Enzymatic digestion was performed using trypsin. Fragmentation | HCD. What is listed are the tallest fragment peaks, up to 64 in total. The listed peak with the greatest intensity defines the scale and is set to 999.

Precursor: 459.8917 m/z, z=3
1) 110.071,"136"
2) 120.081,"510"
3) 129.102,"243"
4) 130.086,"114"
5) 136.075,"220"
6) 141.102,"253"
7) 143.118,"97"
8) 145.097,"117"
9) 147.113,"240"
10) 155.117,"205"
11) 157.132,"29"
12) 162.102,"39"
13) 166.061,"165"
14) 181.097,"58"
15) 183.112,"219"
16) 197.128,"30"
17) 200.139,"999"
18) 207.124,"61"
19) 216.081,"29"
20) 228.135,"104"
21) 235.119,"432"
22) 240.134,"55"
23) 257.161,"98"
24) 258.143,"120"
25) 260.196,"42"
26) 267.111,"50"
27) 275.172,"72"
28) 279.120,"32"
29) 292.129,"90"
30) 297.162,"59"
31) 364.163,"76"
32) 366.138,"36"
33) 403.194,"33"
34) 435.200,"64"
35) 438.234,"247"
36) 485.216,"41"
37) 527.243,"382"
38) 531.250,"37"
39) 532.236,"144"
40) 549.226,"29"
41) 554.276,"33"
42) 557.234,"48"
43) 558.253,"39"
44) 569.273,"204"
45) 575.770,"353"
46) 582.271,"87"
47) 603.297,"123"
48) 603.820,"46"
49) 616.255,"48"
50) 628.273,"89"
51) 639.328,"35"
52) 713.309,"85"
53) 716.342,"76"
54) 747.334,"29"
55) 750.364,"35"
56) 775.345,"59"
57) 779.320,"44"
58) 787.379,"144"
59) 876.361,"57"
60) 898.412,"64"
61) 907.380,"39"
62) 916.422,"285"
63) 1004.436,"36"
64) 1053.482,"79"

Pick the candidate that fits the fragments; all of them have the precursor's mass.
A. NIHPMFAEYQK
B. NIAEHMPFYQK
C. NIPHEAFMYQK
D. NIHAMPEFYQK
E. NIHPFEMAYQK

C
In terms of matched b and y ions, the counts are 6 for A, 5 for B, 11 for C, 5 for D and 7 for E.

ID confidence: 0.99
Ions assigned: 110.071: imm H, 120.081: imm F, 129.102: y1-H2O+, 130.086: y1-NH3+, 136.075: imm Y, 147.113: y1+, 200.139: a2+, 207.124: PH-CO internal, 228.135: b2+, 235.119: PH internal, 257.161: y2-H2O+, 258.143: y2-NH3+, 275.172: y2+, 292.129: YQ internal, 364.163: PHE internal, 435.200: PHEA internal, 438.234: y3+, 485.216: HEAF internal, 527.243: y8++, 569.273: y4+, 575.770: y9++, 713.309: PHEAFM internal, 716.342: y5+, 787.379: y6+, 898.412: y7-H2O+, 916.422: y7+, 1053.482: y8+